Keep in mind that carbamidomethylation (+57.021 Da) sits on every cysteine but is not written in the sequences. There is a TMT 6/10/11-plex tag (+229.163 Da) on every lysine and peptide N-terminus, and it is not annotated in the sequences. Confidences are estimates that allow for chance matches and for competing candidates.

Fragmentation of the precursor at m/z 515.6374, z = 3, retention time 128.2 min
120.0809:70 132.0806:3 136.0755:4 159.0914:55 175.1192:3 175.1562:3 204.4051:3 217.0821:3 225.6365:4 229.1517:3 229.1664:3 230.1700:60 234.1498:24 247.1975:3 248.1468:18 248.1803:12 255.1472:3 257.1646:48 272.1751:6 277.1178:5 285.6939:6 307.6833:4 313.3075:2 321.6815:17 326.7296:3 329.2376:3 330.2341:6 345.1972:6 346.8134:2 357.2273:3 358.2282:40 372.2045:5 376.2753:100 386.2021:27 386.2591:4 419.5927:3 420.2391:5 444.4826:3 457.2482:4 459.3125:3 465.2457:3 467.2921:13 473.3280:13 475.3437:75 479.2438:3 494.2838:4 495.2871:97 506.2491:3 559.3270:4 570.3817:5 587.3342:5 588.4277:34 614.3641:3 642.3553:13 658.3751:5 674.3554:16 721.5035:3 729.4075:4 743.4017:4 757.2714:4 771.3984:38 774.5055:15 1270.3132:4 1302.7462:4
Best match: QHFEWLVK
Estimated confidence: near certain, 99%
Precursor mass error: -0.8 ppm; Backbone bonds with an ion: 7 of 7; Observed mass: 1543.890 Da; Order not shown by the fragments: none
Fragment annotation:
120.0809 70 immonium F
132.0806 3 ?
136.0755 4 ?
159.0914 55 immonium W
175.1192 3 ?
175.1562 3 ?
204.4051 3 ?
217.0821 3 ?
225.6365 4 ?
229.1517 3 ?
229.1664 3 ?
230.1700 60 cleaved tag
234.1498 24 ?
247.1975 3 ?
248.1468 18 b2 2+
248.1803 12 ?
255.1472 3 ?
257.1646 48 ?
272.1751 6 ?
277.1178 5 internal FE
285.6939 6 ?
307.6833 4 ?
313.3075 2 ?
321.6815 17 b3 2+
326.7296 3 ?
329.2376 3 ?
330.2341 6 a1
345.1972 6 ?
346.8134 2 ?
357.2273 3 ?
358.2282 40 b1
372.2045 5 ?
376.2753 100 y1
386.2021 27 b4 2+
386.2591 4 ?
419.5927 3 ?
420.2391 5 ?
444.4826 3 ?
457.2482 4 ?
459.3125 3 ?
465.2457 3 ?
467.2921 13 a2
473.3280 13 ?
475.3437 75 y2
479.2438 3 b5 2+
494.2838 4 ?
495.2871 97 b2
506.2491 3 ?
559.3270 4 ?
570.3817 5 ?
587.3342 5 ?
588.4277 34 y3
614.3641 3 a3
642.3553 13 b3
658.3751 5 ?
674.3554 16 ?
721.5035 3 ?
729.4075 4 ?
743.4017 4 a4
757.2714 4 ?
771.3984 38 b4
774.5055 15 y4
1270.3132 4 ?
1302.7462 4 ?

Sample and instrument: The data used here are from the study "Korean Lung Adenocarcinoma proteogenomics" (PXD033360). organism=Homo sapiens. Digestion protease: trypsin. Spectra were acquired by HCD fragmentation; the instrument was Q Exactive.